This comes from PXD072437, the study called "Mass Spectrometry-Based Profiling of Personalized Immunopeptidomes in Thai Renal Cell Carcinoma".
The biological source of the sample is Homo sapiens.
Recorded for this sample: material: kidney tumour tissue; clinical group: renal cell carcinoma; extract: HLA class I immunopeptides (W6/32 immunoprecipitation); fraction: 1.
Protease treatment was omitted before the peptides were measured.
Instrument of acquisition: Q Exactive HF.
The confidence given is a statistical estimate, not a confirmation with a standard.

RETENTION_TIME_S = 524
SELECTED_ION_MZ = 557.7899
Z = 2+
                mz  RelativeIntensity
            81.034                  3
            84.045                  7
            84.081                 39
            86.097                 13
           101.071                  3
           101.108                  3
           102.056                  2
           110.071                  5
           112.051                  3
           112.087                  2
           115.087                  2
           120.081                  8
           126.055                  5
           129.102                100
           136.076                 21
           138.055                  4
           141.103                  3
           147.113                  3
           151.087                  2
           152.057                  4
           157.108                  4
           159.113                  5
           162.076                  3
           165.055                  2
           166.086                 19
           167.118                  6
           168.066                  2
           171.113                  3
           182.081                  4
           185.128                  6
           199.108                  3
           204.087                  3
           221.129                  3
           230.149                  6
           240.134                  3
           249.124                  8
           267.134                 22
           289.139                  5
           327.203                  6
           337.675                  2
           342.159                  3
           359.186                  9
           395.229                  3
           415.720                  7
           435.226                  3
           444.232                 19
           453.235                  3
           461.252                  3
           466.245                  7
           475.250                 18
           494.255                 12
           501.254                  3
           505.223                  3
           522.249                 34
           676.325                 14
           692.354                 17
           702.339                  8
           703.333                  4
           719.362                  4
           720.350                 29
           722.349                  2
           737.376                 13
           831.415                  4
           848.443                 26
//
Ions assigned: 166.086 y1 | 267.134 y2 | 395.229 y3 | 359.186 b3 | 522.249 b4 | 720.350 b6 | 848.443 b7 | 475.250 b8++ | 249.124 y2-H2O | 342.159 b3-NH3 | 505.223 b4-NH3 | 702.339 b6-H2O | 831.415 b7-NH3 | 415.720 b7-H2O++ | 466.245 b8-H2O++ | 494.255 a4 | 692.354 a6 | 327.203 PTK internal | 84.081 imm K-NH3 | 101.108 imm K | 112.087 imm R-NH3 | 120.081 imm F | 136.076 imm Y
ID: RAMYPTKTF (0.98)
Share of listed intensity explained: 51%; Bonds covered: 5 of 8; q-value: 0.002; From protein: Ectonucleotide pyrophosphatase/phosphodiesterase family member 3 (ENPP3, O14638); Protein positions: 198-206; Taxon: Homo sapiens; Neutral mass: 1113.565 Da